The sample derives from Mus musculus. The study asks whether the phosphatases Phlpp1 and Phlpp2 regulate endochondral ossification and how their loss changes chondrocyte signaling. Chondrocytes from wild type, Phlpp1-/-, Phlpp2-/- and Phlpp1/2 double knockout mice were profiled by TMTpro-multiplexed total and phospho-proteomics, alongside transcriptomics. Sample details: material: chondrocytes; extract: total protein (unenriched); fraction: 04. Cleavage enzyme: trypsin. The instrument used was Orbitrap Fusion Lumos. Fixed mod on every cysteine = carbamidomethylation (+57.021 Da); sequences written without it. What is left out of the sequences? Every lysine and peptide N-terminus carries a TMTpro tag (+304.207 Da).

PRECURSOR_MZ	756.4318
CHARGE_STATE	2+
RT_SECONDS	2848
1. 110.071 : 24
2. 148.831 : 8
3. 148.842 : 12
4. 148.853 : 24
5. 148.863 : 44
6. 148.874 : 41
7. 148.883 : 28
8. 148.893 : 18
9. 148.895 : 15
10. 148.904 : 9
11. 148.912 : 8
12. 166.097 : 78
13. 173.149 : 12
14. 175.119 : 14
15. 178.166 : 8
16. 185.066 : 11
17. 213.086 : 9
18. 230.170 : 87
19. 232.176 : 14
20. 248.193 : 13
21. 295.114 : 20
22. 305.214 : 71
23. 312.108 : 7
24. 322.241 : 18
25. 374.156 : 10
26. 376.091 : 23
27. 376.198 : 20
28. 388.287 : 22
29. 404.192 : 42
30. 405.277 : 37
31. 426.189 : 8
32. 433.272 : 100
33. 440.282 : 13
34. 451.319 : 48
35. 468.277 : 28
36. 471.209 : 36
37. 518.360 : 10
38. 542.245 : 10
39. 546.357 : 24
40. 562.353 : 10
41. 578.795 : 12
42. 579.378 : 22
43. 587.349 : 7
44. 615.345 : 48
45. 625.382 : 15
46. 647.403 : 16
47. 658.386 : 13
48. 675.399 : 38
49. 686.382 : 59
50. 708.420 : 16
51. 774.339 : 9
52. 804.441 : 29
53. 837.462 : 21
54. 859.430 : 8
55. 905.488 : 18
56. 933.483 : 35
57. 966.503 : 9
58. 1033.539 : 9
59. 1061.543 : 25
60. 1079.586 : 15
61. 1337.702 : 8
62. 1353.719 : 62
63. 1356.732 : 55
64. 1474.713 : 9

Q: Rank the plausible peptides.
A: QLEEEQK
Reliability: high

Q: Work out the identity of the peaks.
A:
| m/z | ion |
|---|---|
| 305.214 | cleaved tag |
| 405.277 | a1 |
| 433.272 | b1 |
| 451.319 | y1 |
| 518.360 | a2 |
| 546.357 | b2 |
| 562.353 | y2-17 |
| 579.378 | y2 |
| 647.403 | a3 |
| 675.399 | b3 |
| 708.420 | y3 |
| 804.441 | b4 |
| 837.462 | y4 |
| 905.488 | a5 |
| 933.483 | b5 |
| 966.503 | y5 |
| 1061.543 | b6 |
| 1079.586 | y6 |

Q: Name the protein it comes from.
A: Symplekin (Sympk, Q80X82), residues 1166 to 1172 (not unique: other genes encoding it, 1).